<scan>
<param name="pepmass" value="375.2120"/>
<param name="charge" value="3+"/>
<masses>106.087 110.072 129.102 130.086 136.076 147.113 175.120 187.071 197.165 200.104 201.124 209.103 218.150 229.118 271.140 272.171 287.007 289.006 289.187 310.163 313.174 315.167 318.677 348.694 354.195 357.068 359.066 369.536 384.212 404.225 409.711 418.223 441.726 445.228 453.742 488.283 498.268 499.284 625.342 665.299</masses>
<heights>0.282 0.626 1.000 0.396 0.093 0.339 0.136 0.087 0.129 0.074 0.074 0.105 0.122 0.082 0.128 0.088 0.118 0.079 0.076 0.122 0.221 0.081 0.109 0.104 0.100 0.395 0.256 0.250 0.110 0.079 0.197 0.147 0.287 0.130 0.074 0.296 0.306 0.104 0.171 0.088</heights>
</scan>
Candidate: KLDAAHAQAAK
ID confidence: 0.99
Not ruled out: n/a
Elemental formula: C48H82N16O15 | Calculated mass: 1122.6146 Da | Error: -0.3 ppm | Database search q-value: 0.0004 | Protein: Lipoprotein (C7S16_0903, A0AAW9CVM1) | Protein positions: 197-207
Labelled peaks:
  147.113 y(1)+
  218.150 y(2)+
  289.187 y(3)+
  488.283 y(5)+
  625.342 y(6)+
  313.174 y(6)++
  348.694 y(7)++
  384.212 y(8)++
  441.726 y(9)++
  498.268 y(10)++
  499.284 b(5)+
  318.677 b(6)++
  354.195 b(7)++
  418.223 b(8)++
  453.742 b(9)++
  129.102 y(1)-H2O+
  130.086 y(1)-NH3+
  201.124 y(2)-NH3+
  310.163 b(6)-NH3++
  409.711 b(8)-NH3++
  445.228 b(9)-NH3++
  369.536 p-NH3+++
  187.071 internal-DA
  200.104 internal-AQ
  209.103 internal-AH
  229.118 internal-LD
  271.140 internal-AQA
  110.072 Imm-H

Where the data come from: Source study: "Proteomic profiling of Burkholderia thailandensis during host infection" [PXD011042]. Species in the dataset: Homo sapiens and Burkholderia thailandensis. The study applies BONCAT labelling (azidonorleucine incorporated through an engineered methionyl-tRNA synthetase, then biotin click chemistry and streptavidin enrichment) to Burkholderia thailandensis. It profiles the bacterial proteome during infection of A549 human lung epithelial cells and compares it with bacterial monoculture in LB. Input lysates and enriched eluates were analysed, with three biological replicates per condition for the quantitative comparison. Conditions of this sample: extract: total lysate (input); fraction: gel band 10. Cleaved with trypsin. The peptides were measured on Q Exactive.